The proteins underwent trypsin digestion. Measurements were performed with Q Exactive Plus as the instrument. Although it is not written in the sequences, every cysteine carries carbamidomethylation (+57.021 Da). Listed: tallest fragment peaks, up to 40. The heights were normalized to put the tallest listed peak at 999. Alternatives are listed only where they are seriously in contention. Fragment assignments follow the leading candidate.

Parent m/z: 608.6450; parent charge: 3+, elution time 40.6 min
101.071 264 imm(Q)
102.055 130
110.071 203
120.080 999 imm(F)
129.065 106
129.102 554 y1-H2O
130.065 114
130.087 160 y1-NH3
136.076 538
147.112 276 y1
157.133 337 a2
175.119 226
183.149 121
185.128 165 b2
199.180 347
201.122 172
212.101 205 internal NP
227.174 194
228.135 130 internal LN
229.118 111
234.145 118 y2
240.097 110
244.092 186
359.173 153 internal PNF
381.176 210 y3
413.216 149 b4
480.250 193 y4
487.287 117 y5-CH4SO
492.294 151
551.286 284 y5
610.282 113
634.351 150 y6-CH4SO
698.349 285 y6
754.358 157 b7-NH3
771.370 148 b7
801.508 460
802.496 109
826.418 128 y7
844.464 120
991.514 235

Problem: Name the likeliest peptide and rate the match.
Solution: ALNNPNFVQQFAVM(ox)SK 0.99

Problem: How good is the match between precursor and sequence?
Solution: Calculated m/z 608.6418 implies an error of +5.2 ppm.

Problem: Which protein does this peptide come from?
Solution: Heat stress transcription factor A-2 (HSFA2, O80982), residues 215 to 230 (shared; other genes: 4).

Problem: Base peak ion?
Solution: m/z 120.080 is imm(F): the immonium ion of phenylalanine.